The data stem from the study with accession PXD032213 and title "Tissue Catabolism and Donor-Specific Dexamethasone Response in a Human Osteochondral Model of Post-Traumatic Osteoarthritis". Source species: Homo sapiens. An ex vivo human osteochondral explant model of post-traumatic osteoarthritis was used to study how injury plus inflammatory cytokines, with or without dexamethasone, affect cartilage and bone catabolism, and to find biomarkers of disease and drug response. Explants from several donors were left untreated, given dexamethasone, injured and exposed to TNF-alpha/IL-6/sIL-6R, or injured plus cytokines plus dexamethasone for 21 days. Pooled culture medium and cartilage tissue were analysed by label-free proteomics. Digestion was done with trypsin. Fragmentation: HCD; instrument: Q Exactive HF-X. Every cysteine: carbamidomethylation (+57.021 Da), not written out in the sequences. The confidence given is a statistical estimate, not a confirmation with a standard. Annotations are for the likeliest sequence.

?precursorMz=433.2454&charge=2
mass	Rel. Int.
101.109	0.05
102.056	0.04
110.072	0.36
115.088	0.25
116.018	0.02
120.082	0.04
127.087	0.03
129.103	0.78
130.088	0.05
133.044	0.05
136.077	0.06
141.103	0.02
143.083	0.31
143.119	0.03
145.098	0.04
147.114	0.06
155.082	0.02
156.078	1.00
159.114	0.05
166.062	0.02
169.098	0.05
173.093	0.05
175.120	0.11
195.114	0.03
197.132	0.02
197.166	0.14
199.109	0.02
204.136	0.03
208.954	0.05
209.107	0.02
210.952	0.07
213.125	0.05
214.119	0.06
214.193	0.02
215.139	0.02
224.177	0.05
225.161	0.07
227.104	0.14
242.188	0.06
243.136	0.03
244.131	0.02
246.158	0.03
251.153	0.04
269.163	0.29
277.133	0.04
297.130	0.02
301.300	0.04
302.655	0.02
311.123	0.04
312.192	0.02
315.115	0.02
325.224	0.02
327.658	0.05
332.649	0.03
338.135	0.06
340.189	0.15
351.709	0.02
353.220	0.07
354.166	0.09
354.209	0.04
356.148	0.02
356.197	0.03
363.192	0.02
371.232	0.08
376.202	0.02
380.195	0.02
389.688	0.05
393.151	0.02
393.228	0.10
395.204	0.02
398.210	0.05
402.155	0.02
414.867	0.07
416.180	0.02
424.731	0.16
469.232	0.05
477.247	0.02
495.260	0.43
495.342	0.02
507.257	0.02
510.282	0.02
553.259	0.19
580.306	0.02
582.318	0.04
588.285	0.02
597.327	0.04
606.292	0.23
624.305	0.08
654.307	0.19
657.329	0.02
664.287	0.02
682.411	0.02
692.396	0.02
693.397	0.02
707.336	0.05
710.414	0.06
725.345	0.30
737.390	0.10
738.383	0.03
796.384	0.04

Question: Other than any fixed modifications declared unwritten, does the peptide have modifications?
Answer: Modifications to report: none.

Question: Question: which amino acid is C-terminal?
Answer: That is histidine (H).

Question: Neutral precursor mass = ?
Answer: It is 864.476 Da, since (m/z − 1.00728) × 2 gives that value.

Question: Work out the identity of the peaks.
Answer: 156.078 (y1 +H); 269.163 (y2 +L); 398.210 (y3 +E); 495.260 (y4 +P); 624.305 (y5 +E); 737.390 (y6 +L); 242.188 (b2 +KL); 371.232 (b3 +E); 597.327 (b5 +PE); 710.414 (b6 +L); 251.153 (y2-H2O); 380.195 (y3-H2O); 477.247 (y4-H2O); 606.292 (y5-H2O); 224.177 (b2-H2O); 225.161 (b2-NH3); 353.220 (b3-H2O); 354.209 (b3-NH3); 580.306 (b5-NH3); 101.109 (a1); 214.193 (a2); 424.731 (prec-NH3++); 199.109 (internal-EP-CO); 215.139 (internal-LE-CO); 227.104 (internal-EP); 243.136 (internal-LE); 338.135 (internal-EPE-H2O); 340.189 (internal-LEP); 356.148 (internal-EPE); 469.232 (internal-LEPE); 102.056 (imm E); 110.072 (imm H)

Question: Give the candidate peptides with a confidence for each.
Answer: KLEPELH - 0.99

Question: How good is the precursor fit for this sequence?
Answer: The calculated m/z is 433.2425, so the error is +6.6 ppm.

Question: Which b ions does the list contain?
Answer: b2, b3, b5 and b6.

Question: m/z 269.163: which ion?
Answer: The ion at m/z 269.163 is y2, corresponding to the last 2 residues (LH), charge 1+.